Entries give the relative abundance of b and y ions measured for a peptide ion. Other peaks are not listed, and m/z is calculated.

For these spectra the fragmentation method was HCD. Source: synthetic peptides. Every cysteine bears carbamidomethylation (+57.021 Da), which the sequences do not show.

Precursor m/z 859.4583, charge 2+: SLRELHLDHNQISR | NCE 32
175.12|50 [y1+]
201.12|21 [b2+]
262.15|8 [y2+]
357.22|15 [b3+]
375.24|6 [y3+]
482.76|3 [b8++]
486.27|12 [b4+]
503.29|5 [y4+]
551.29|9 [b9++]
560.29|9 [y9++]
599.35|7 [b5+]
608.32|24 [b10++]
616.83|13 [y10++]
617.34|15 [y5+]
672.34|29 [b11++]
681.35|2 [y11++]
728.89|5 [b12++]
736.41|12 [b6+]
754.40|100 [y6+]
759.40|3 [y12++]
772.40|2 [b13++]
815.94|1 [y13++]
849.49|9 [b7+]
869.42|18 [y7+]

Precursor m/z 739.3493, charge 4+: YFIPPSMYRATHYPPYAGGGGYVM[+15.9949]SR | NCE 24
175.12|1 [y1+]
254.63|1 [y4++]
262.15|1 [y2+]
311.14|65 [b2+]
336.16|1 [y5++]
364.67|1 [y6++]
393.18|1 [y7++]
409.19|4 [y3+]
421.69|1 [y8++]
424.22|9 [b3+]
450.21|2 [y9++]
485.72|1 [y10++]
508.25|7 [y4+]
578.29|1 [b9++]
615.78|2 [y12++]
664.31|36 [y13++]
671.32|3 [y5+]
728.34|5 [y6+]
732.86|1 [b12++]
745.84|2 [y14++]
779.69|1 [y21+++]
785.36|4 [y7+]
812.04|4 [y22+++]
814.37|4 [y15++]
814.39|4 [b13++]
836.40|1 [b7+]
842.38|3 [y8+]
844.39|100 [y23+++]
882.09|26 [y24+++]
898.42|1 [b24+++]
899.40|8 [y9+]
900.41|4 [y17++]
931.11|1 [y25+++]
970.44|2 [y10+]
992.97|1 [b16++]
1028.49|2 [b17++]
1057.00|1 [b18++]
1059.99|1 [y19++]
1133.50|1 [y11+]
1142.54|1 [b21++]
1217.56|4 [y22++]
1230.56|2 [y12+]
1327.61|2 [y13+]

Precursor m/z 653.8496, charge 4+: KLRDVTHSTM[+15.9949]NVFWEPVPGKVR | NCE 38
175.12|29 [y1+]
186.12|4 [y5+++]
274.19|3 [y2+]
278.68|23 [y5++]
395.87|2 [b10+++]
398.29|1 [b3+]
402.28|3 [y3+]
425.75|2 [b7++]
459.30|13 [y4+]
469.26|4 [b8++]
513.31|3 [b4+]
519.79|4 [b9++]
556.36|100 [y5+]
593.31|9 [b10++]
650.33|36 [b11++]
653.32|13 [b16+++]
655.42|3 [y6+]
699.86|25 [b12++]
752.48|44 [y7+]
773.40|16 [b13++]
850.49|8 [b7+]
866.44|5 [b14++]
881.52|5 [y8+]
930.96|5 [b15++]
1067.60|3 [y9+]